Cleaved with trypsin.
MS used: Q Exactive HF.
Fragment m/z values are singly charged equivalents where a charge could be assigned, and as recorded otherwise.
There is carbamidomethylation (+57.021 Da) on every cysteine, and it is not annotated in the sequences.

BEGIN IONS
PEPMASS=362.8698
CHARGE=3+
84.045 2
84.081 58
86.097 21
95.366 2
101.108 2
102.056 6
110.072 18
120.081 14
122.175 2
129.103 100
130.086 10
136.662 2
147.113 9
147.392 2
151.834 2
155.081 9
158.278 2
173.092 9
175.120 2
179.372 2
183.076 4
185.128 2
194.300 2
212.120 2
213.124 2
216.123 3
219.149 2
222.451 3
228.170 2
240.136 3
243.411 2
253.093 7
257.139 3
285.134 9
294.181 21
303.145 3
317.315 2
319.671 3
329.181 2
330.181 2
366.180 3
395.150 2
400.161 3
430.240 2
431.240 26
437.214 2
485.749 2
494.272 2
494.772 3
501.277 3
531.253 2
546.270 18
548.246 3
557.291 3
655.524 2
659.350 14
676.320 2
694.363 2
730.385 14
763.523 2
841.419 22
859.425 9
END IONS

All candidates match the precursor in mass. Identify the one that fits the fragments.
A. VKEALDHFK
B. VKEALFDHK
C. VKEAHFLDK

A; VKEALDHFK. Number of matched b and y ions: 11 for A, 8 for B and 7 for C.

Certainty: secure
Marked peaks: 129.103 (y1-18) | 84.081 (immonium K-17) | 431.240 (y3) | 841.419 (y7-18) | 86.097 (immonium L/I) | 294.181 (y2) | 546.270 (y4) | 110.072 (immonium H) | 120.081 (immonium F) | 659.350 (y5) | 730.385 (y6) | 130.086 (y1-17) | 285.134 (internal HF) | 859.425 (y7) | 147.113 (y1) | 253.093 (internal DH) | 102.056 (immonium E) | 400.161 (internal DHF) | 257.139 (internal HF-28) | 366.180 (internal LDH) | 216.123 (y3^2) | 84.045 (immonium E-18) | 101.108 (immonium K) | 330.181 (y5^2) | 485.749 (y8-17^2) | 494.272 (y8^2) | 329.181 (internal KEA) | 228.170 (b2) | 437.214 (internal ALDH) | 185.128 (internal AL)